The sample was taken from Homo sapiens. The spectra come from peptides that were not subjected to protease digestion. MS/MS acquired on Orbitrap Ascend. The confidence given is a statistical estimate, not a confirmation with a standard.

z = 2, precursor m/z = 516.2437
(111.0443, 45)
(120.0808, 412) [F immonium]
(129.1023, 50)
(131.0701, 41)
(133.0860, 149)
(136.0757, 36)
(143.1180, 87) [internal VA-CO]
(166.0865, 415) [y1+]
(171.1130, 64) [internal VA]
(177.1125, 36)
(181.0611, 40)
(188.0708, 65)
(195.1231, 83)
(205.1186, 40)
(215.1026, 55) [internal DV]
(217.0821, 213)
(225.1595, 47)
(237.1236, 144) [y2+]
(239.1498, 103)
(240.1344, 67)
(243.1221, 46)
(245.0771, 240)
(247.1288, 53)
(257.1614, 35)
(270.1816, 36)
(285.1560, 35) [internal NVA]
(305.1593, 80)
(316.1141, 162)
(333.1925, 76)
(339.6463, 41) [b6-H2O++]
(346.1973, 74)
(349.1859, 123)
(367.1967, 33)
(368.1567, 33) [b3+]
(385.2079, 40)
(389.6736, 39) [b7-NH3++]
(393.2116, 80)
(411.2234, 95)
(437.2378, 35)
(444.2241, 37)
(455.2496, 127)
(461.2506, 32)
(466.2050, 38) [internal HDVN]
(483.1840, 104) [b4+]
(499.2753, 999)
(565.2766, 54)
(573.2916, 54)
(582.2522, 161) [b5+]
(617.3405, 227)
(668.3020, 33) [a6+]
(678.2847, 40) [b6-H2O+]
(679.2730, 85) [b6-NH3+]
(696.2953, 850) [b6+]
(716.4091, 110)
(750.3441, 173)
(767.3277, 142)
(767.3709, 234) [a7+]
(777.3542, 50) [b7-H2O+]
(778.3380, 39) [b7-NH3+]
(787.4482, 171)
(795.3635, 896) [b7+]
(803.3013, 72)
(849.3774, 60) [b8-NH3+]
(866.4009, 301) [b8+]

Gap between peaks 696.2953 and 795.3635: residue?
The residue mass of valine (V) is 99.0684, which matches the gap of 99.0682.

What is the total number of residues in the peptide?
Residue count: 9.

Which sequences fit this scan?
{"TEHDVNVAF": 0.99}
Another precursor seems to contribute: DEAVGVQKW [z=2] - 245.0771 b2+, 316.1141 b3+, 333.1925 y2+, 461.2506 y3+, 617.3405 y5+, 716.4091 y6+, 787.4482 y7+